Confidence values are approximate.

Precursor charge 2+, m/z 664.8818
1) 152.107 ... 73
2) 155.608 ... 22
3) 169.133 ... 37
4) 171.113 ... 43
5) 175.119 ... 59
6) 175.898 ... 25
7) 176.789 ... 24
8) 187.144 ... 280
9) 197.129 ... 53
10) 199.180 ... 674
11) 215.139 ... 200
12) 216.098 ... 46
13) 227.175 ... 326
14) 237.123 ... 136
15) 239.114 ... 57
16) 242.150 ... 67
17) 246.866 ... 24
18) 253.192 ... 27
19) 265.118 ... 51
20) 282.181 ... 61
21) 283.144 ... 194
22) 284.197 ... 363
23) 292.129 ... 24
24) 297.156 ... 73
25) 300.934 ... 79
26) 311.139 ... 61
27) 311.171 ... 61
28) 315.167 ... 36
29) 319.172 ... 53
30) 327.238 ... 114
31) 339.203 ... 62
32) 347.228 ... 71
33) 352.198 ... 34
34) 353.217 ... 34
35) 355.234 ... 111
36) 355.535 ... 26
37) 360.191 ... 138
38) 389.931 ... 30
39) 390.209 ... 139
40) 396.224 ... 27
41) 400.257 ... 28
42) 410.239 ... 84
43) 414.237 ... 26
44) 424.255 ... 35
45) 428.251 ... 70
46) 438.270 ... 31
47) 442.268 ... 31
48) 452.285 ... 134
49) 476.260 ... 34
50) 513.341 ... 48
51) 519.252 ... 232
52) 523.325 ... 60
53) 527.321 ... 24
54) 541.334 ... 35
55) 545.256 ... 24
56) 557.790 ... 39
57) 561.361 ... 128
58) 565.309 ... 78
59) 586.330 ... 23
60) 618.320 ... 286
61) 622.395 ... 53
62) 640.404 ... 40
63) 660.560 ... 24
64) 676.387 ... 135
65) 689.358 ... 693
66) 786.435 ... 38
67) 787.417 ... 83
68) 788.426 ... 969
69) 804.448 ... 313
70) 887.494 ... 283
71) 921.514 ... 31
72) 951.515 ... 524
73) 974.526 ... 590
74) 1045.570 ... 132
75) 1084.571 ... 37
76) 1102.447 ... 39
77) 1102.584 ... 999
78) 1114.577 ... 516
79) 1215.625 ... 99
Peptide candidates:
1. LLGASVVAVEAGSR | 99%
Modifications: none; Theoretical neutral mass: 1327.7460 Da; Error: +2.3 ppm; Share of listed intensity explained: 59%; Bond coverage: 11 of 13
Identified fragments: 171.113 [int LG]; 175.119 [y1]; 199.180 [a2]; 216.098 [int GAS]; 227.175 [b2]; 242.150 [int LGA]; 284.197 [b3]; 315.167 [int GASV]; 319.172 [y3]; 327.238 [a4]; 355.234 [b4]; 390.209 [y4]; 424.255 [b5-H2O]; 442.268 [b5]; 513.341 [a6]; 519.252 [y5]; 523.325 [b6-H2O]; 541.334 [b6]; 618.320 [y6]; 622.395 [b7-H2O]; 640.404 [b7]; 689.358 [y7]; 788.426 [y8]; 887.494 [y9]; 974.526 [y10]; 1045.570 [y11]; 1084.571 [y12-H2O]; 1102.584 [y12]

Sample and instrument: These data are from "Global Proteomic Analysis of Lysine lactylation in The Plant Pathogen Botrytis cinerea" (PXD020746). Sample details: organism: Botrytis cinerea; strain: B05.10; material: mycelium; genotype: wild type; medium: YEPD; extract: anti-lactyllysine enriched tryptic peptides. enzyme=trypsin. Instrument: Q Exactive HF (fragmentation by HCD).